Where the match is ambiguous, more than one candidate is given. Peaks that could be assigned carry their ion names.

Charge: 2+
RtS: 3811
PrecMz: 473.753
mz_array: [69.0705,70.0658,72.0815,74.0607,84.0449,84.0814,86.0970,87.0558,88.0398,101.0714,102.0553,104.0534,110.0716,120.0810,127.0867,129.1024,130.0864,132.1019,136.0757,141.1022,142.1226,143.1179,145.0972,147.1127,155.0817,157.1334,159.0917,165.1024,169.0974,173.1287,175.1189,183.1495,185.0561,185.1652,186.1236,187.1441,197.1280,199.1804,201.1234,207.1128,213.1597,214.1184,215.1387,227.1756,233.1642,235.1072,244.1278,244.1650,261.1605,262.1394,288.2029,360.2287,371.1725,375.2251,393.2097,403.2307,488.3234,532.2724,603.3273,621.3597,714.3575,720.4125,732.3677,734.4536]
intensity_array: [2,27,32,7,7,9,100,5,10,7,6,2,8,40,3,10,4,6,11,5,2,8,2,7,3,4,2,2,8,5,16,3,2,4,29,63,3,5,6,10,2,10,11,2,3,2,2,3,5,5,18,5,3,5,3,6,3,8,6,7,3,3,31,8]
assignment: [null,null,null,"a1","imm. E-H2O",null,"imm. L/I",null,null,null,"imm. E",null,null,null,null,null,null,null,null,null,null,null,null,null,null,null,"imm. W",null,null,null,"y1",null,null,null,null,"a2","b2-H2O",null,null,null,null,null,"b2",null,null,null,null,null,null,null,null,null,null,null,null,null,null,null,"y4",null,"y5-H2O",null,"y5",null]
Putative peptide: TIEELWR
Estimated confidence: 80%

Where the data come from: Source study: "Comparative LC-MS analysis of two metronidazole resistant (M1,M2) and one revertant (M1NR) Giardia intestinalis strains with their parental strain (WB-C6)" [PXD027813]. The origin of the sample is Giardia lamblia ATCC 50803. Sample conditions: material: trophozoite cells; medium: TYI-S-33; strain: WB-C6; genotype: parental, metronidazole sensitive. Digestion was done with trypsin. Instrument = Q Exactive Plus; fragmentation = HCD.